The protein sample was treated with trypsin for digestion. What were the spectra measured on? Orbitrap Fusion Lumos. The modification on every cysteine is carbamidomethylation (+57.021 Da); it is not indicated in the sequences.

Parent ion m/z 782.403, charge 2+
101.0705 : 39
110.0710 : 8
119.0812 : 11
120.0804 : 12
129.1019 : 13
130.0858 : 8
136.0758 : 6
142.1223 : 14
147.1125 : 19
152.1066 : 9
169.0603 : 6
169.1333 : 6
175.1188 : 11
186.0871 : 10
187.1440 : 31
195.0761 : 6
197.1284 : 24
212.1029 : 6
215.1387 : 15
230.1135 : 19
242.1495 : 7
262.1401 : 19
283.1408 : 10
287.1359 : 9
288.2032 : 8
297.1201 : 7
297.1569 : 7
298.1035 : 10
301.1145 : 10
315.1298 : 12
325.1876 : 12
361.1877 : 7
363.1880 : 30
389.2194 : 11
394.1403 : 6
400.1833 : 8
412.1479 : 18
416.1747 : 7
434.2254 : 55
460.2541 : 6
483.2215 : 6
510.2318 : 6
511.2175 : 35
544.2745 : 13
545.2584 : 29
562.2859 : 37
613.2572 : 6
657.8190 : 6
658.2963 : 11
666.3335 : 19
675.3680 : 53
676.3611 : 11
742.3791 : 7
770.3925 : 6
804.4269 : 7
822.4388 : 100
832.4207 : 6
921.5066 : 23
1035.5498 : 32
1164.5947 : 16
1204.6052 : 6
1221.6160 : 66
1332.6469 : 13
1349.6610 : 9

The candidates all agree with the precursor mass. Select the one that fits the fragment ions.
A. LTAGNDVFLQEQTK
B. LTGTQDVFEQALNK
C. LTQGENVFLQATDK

C. b and y ion matches: 4 for A, 3 for B and 14 for C.

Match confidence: confident, 99%
Marked peaks:
  101.0705 immonium Q
  120.0804 immonium F
  129.1019 y1-H2O
  130.0858 y1-NH3
  147.1125 y1
  186.0871 int. QG
  187.1440 a2
  197.1284 b2-H2O
  212.1029 int. TQ-H2O
  215.1387 b2
  230.1135 int. TQ
  242.1495 int. LQ
  262.1401 y2
  287.1359 int. TQG
  297.1201 int. QGE-H2O
  301.1145 int. GEN
  315.1298 int. QGE
  325.1876 b3-H2O
  361.1877 int. NVF
  363.1880 y3
  389.2194 int. FLQ
  400.1833 int. GENV
  434.2254 y4
  460.2541 int. FLQA
  544.2745 y5-H2O
  545.2584 y5-NH3
  562.2859 y5
  666.3335 y12-H2O(2+)
  675.3680 y6
  742.3791 b7
  804.4269 y7-H2O
  822.4388 y7
  921.5066 y8
  1035.5498 y9
  1164.5947 y10
  1221.6160 y11
  1332.6469 y12-NH3
  1349.6610 y12